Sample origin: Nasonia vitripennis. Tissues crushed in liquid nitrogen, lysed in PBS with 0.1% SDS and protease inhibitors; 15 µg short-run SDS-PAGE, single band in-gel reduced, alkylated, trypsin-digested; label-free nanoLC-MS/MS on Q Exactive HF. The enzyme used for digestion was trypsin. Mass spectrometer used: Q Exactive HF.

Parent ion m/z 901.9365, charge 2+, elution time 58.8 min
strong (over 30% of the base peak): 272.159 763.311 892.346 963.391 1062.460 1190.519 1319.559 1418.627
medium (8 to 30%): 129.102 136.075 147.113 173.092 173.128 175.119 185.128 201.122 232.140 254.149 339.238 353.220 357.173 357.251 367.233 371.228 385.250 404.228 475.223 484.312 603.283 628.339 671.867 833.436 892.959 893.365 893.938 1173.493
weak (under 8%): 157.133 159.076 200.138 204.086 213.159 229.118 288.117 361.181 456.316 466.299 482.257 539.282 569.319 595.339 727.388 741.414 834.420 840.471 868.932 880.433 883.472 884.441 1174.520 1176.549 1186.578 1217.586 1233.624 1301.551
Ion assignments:
175.119  y1 +R
232.140  y2 +G
361.181  y3 +E
475.223  y4 +N
603.283  y5 +Q
763.311  y6 +C(cam)
963.391  y8 +AE
1062.460  y9 +V
1190.519  y10 +Q
1319.559  y11 +E
1418.627  y12 +V
185.128  b2 +LA
272.159  b3 +S
484.312  b5 +IV
741.414  b7 +EQ
1173.493  y10-NH3
1301.551  y11-H2O
254.149  b3-H2O
367.233  b4-H2O
466.299  b5-H2O
595.339  b6-H2O
157.133  a2
456.316  a5
159.076  int AS
173.128  int SI-CO
201.122  int SI
213.159  int IV
229.118  int VE
357.173  int VEQ
371.228  int ASIV
Shortlist:
  LASIVEQVAEC(cam)QNEGR | 0.99
Modifications: carbamidomethylation on C11 | Share of listed intensity explained: 66% | Cleavages seen: 13 of 15 | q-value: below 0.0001 | Protein: Delta-1-pyrroline-5-carboxylate synthase (100120123, A0A7M7J0B5) | Taxon: Nasonia vitripennis | Stretches of unproven order: L1-A2, A9-E10